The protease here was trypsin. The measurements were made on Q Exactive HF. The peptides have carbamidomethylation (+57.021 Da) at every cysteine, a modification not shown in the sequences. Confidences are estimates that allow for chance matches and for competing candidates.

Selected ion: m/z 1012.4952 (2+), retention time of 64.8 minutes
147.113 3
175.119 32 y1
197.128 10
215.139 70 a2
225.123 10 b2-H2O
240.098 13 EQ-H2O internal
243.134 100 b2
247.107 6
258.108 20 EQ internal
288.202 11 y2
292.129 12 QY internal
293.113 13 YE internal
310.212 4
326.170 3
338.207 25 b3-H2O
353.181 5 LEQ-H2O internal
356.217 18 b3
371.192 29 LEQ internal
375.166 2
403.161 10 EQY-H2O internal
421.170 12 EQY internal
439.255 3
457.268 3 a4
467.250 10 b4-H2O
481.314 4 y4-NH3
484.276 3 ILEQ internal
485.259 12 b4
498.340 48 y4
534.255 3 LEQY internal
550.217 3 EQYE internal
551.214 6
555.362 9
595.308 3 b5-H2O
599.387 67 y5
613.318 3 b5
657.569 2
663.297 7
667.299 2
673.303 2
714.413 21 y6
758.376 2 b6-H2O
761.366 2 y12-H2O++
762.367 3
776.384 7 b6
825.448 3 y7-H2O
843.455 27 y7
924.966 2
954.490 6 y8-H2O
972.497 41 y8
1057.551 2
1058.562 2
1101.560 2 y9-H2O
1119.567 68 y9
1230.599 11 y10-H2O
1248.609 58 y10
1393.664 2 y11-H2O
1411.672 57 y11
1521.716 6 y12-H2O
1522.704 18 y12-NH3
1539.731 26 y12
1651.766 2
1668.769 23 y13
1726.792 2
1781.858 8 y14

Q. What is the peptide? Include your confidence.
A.
* EILEQYEFEEDTPIIR 0.99

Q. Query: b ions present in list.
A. b2, b3, b4, b5 and b6.

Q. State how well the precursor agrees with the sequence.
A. A theoretical m/z of 1012.4966 puts the error at -1.4 ppm.

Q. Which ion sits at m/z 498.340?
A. m/z 498.340 is due to y4, that is, the last 4 residues (PIIR), charge 1+.